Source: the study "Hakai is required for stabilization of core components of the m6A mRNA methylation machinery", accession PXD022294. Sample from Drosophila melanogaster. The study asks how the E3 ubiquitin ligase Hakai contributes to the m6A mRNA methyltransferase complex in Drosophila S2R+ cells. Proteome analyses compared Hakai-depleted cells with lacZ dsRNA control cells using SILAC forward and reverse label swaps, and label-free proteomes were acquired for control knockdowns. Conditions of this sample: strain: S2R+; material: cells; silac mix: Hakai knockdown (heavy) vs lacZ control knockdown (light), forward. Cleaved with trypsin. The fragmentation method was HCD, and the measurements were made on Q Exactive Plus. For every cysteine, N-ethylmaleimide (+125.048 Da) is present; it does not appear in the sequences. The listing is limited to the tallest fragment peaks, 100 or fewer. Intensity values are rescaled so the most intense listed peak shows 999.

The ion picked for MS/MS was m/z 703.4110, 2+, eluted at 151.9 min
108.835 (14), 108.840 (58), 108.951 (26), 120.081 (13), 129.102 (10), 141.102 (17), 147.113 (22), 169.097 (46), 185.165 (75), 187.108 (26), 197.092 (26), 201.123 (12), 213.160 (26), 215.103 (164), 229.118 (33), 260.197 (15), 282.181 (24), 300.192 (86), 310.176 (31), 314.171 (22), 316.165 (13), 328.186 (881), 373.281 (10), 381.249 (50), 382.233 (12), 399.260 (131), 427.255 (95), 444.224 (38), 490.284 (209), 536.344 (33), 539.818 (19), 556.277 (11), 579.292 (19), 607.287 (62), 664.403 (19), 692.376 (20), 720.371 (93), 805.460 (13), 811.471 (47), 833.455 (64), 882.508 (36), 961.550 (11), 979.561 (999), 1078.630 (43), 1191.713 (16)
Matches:
1. VDLVPAFQYLLK (99%)
Mods: none
Chemical formula: C69H108N14O17
Monoisotopic mass: 1404.8017 Da
Precursor mass error: +4.1 ppm
Cleavages seen: 10 of 11
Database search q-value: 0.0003
Source protein: Serine/threonine-protein phosphatase PP2A 65 kDa regulatory subunit (Pp2A-29B, P36179)
Organism: Drosophila melanogaster
Neutral mass: 1404.807 Da
Order not shown by the fragments: V1-D2
Identified fragments: 147.113 [y1] | 260.197 [y2] | 373.281 [y3] | 536.344 [y4] | 664.403 [y5] | 811.471 [y6] | 882.508 [y7] | 979.561 [y8] | 490.284 [y8 2+] | 1078.630 [y9] | 539.818 [y9 2+] | 1191.713 [y10] | 215.103 [b2] | 328.186 [b3] | 427.255 [b4] | 129.102 [y1-H2O] | 197.092 [b2-H2O] | 310.176 [b3-H2O] | 187.108 [a2] | 300.192 [a3] | 399.260 [a4] | 141.102 [int(PA-CO)] | 169.097 [int(PA)] | 185.165 [int(LV-CO)] | 201.123 [int(DL-CO)] | 213.160 [int(LV)] | 229.118 [int(DL)] | 316.165 [int(PAF)] | 381.249 [int(LVPA)] | 444.224 [int(PAFQ)] | 607.287 [int(PAFQY)] | 720.371 [int(PAFQYL)] | 120.081 [imm. F]